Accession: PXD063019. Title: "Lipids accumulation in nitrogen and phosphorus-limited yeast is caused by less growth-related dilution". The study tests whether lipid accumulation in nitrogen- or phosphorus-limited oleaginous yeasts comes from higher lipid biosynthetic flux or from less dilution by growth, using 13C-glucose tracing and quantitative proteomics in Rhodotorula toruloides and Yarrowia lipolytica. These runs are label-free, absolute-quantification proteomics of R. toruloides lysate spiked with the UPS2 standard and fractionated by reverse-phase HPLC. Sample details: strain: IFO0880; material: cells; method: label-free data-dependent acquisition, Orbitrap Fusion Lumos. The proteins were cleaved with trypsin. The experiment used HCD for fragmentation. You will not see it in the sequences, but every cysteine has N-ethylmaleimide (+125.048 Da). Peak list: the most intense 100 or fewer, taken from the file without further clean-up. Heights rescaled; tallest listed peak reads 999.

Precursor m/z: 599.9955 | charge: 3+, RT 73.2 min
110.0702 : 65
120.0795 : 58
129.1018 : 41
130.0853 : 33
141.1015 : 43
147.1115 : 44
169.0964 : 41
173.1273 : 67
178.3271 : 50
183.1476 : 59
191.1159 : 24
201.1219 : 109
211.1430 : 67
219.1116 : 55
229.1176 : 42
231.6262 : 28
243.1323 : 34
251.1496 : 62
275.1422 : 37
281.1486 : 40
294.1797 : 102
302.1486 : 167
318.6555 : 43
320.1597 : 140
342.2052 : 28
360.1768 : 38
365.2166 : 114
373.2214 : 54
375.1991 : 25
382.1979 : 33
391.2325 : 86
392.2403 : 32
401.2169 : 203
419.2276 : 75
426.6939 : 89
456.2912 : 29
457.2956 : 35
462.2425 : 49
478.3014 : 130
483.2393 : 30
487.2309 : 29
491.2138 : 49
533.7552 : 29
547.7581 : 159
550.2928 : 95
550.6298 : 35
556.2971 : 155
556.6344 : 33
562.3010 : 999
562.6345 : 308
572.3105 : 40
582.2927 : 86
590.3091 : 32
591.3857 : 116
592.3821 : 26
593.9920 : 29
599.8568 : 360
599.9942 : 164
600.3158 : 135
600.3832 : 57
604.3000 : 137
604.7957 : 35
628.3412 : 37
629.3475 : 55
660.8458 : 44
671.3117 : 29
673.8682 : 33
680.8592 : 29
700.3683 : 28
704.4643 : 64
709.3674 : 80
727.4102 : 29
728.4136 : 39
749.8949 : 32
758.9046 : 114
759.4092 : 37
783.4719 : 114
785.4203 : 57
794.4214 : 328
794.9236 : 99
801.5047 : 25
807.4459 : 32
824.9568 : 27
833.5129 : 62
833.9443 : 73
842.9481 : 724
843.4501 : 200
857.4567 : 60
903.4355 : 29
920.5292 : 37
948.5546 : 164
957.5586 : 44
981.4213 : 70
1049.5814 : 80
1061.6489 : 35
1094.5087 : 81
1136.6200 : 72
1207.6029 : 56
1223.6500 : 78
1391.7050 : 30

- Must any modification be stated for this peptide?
  No, there is none to report.

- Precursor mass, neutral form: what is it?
  Taking the proton mass 1.00728 off the m/z and then multiplying by 3 gives 1796.965 Da.

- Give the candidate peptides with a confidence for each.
  IPAVGHSSTDELLIAFK, probability 99%

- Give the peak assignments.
  110.0702 imm H, 120.0795 imm F, 129.1018 y1-H2O, 130.0853 y1-NH3, 141.1015 internal PA-CO, 147.1115 y1, 169.0964 internal PA, 183.1476 a2, 191.1159 internal AF-CO, 211.1430 b2, 219.1116 internal AF, 243.1323 internal EL, 294.1797 y2, 365.2166 y3, 375.1991 b8++, 462.2425 internal PAVGH, 478.3014 y4, 483.2393 b10++, 547.7581 b11++, 562.3010 y16+++, 562.6345 y16+++ M+1, 591.3857 y5, 593.9920 precursor-H2O+++, 599.9942 precursor+++, 604.3000 b12++, 660.8458 b13++, 680.8592 y12++, 700.3683 y13-H2O++, 704.4643 y6, 709.3674 y13++, 749.8949 y14-H2O++, 758.9046 y14++, 759.4092 y14++ M+1, 785.4203 y15-H2O++, 794.4214 y15++, 794.9236 y15++ M+1, 833.5129 y7, 833.9443 y16-H2O++, 842.9481 y16++, 843.4501 y16++ M+1, 1049.5814 y9, 1094.5087 b11, 1136.6200 y10, 1207.6029 b12, 1223.6500 y11